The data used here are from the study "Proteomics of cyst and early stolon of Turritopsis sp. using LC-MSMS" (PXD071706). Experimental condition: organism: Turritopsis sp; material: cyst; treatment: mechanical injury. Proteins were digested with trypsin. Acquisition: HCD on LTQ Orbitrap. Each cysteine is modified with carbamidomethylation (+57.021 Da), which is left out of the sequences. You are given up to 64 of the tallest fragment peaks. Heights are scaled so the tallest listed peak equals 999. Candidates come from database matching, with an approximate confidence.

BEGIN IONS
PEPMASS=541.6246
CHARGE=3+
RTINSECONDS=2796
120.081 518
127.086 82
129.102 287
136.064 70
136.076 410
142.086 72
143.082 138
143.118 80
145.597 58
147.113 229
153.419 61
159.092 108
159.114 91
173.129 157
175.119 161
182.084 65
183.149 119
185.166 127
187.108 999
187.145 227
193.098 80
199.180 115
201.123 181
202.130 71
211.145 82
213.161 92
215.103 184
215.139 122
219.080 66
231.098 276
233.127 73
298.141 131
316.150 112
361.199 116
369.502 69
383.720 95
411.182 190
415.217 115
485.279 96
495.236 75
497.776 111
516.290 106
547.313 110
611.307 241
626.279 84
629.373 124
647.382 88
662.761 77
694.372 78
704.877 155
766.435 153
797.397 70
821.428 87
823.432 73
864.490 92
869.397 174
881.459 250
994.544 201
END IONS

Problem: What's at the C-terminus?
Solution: Residue: arginine (R).

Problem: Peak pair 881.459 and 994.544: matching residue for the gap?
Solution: With a residue mass of 113.084, leucine or isoleucine (L/I) matches the gap of 113.085.

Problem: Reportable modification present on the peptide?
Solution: Negative.

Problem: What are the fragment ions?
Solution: y1 +R (175.119); y4 +QVN (516.290); y5 +I (629.373); y6 +H (766.435); y6(2+) (383.720); y7 +D (881.459); y8 +I (994.544); y8(2+) (497.776); y9(2+) +V (547.313); y12(2+) +DSL (704.877); b2 +DV (215.103); b6-18 (611.307); a2 (187.108); int(DSL-18) (298.141); int(DSL) (316.150); int(VDSL) (415.217)

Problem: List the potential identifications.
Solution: DVDSLVIDHIQVNR
ID confidence: 0.99

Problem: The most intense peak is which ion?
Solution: The peak at m/z 187.108 belongs to a2, i.e. the first 2 residues (DV), charge 1+, minus CO.